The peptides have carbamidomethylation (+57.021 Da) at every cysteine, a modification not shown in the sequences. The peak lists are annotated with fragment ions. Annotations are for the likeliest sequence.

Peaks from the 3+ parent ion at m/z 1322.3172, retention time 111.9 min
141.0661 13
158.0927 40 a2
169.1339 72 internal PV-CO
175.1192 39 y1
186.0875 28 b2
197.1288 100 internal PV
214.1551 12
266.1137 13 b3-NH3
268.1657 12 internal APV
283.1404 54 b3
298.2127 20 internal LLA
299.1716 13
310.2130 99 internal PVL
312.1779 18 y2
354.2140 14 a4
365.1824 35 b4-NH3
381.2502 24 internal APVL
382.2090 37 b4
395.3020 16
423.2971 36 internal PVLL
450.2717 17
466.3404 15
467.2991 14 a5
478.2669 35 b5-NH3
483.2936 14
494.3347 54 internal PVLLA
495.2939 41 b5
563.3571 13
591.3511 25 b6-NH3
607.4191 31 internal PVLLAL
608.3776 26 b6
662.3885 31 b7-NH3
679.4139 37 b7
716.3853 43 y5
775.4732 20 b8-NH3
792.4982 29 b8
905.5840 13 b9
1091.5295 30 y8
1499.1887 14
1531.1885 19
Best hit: NAPVLLALLGIWYINCFGCETHAM[Oxidation]LPYDQYLHR (very likely)
Mass error: +0.9 ppm
Explained intensity: 88%
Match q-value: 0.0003
From protein: Glucose-6-phosphate isomerase (GPI, P06744)
Position in protein: 315-347
Taxon: Homo sapiens
Precursor neutral mass: 3963.930 Da
Order not fixed by the main ion series: N1-A2, G10-L25, P26-D28, Q29-L31

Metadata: Source species: Homo sapiens. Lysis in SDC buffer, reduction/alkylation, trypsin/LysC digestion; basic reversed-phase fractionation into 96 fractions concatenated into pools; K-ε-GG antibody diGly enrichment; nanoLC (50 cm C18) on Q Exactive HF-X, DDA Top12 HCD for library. Sample details: strain: U2OS; material: cells; treatment: MG132 (proteasome inhibitor); dose: 10 µM; time: 4 h; medium: DMEM with 10% fetal bovine serum; extract: diGly (K-ε-GG) antibody enrichment; fraction: pool P2. Digest: trypsin. Fragmented using HCD.